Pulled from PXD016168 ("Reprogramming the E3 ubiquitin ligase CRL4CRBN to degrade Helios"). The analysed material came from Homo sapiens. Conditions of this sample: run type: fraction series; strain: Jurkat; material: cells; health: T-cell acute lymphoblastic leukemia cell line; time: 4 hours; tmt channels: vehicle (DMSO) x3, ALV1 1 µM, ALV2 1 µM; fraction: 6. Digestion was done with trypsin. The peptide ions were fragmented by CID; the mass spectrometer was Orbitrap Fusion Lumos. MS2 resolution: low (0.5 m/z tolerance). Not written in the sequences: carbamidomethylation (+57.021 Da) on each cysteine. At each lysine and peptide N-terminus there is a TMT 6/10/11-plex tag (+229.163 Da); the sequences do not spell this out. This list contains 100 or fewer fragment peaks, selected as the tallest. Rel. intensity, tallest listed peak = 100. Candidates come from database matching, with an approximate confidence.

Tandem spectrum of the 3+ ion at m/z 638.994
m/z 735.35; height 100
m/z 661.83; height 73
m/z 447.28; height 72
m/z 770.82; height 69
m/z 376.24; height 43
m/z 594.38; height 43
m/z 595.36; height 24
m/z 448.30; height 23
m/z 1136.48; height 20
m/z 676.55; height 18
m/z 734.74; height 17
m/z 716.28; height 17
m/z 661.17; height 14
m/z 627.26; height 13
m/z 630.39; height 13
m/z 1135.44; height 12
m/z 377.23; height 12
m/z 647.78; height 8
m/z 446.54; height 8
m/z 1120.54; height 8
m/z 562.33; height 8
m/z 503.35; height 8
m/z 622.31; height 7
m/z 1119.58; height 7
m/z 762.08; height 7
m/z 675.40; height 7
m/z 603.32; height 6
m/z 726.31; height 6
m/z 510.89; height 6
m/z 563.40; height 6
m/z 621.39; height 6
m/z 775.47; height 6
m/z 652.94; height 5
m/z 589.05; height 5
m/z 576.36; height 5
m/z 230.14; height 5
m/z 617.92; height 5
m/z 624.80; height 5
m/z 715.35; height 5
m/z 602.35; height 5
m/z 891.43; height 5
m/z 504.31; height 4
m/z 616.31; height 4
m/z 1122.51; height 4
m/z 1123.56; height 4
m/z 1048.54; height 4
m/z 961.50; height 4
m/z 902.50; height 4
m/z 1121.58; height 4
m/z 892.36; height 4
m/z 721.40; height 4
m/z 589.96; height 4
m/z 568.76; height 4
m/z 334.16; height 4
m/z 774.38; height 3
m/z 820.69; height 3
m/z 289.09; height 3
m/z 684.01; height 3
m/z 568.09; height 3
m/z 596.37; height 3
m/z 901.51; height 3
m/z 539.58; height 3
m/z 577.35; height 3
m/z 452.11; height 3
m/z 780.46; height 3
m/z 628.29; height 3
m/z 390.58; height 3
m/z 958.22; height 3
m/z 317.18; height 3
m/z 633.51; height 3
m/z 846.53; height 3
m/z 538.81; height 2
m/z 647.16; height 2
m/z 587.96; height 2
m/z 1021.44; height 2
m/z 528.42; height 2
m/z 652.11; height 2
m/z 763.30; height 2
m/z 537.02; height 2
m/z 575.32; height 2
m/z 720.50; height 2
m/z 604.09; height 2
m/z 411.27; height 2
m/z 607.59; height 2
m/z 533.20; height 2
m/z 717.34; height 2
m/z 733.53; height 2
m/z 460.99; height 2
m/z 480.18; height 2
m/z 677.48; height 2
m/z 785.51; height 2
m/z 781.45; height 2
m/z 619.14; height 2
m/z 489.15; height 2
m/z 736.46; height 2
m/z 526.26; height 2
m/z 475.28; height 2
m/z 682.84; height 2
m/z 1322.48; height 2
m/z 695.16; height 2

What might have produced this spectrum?
1. TASSWEEDWFAK, 99%

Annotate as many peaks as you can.
376.24: y(1) | 377.23: y(1) M+1 | 446.54: b(6)(2+) | 447.28: y(2) | 448.30: y(2) M+1 | 594.38: y(3) | 661.17: b(9)(2+) | 734.74: b(10)(2+) | 770.82: b(11)(2+) | 780.46: y(4) | 891.43: b(6) | 1135.44: b(8) | 1136.48: y(7)-NH3

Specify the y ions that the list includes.
y1, y2, y3 and y4.